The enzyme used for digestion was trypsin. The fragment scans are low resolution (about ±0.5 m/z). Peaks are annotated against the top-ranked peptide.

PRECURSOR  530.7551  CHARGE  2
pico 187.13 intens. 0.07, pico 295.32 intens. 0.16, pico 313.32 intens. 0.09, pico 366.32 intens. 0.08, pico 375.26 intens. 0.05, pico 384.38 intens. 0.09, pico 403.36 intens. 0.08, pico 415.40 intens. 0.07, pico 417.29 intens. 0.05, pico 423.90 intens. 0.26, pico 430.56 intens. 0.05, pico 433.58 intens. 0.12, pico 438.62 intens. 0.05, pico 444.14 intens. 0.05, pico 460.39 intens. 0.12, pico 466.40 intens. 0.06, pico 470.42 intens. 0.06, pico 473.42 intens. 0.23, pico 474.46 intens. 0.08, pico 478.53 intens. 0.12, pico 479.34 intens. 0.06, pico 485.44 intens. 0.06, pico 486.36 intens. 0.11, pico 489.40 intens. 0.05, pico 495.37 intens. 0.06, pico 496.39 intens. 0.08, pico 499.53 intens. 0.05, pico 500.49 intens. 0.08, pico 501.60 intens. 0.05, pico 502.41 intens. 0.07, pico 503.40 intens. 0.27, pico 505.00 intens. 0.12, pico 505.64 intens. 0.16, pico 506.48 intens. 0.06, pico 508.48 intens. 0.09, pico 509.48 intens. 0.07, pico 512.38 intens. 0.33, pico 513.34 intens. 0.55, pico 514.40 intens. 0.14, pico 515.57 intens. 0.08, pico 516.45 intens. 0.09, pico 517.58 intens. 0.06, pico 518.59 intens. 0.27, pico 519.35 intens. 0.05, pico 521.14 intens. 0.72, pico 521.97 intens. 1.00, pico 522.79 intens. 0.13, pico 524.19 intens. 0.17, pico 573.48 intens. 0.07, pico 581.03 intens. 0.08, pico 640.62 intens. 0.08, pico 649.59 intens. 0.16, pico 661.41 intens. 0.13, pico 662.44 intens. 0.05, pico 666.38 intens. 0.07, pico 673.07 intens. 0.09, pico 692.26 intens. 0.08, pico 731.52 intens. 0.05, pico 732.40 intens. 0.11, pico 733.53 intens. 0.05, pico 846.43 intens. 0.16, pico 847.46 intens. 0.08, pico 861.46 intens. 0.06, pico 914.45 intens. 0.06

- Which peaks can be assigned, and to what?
  524.19 (y4); 661.41 (y5); 732.40 (y6); 846.43 (y7); 423.90 (y7^2); 473.42 (y8^2); 666.38 (b6); 914.45 (b8); 187.13 (a2); 521.97 (precursor-H2O^2); 662.44 (y5 iso1); 733.53 (y6 iso1); 847.46 (y7 iso1)

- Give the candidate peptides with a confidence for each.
  1) DVNAHEFTK (prob. 99%)

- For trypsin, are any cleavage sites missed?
  None were missed.

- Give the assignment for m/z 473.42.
  m/z 473.42 is assigned as y8^2, that is, the last 8 residues (VNAHEFTK), charge 2+.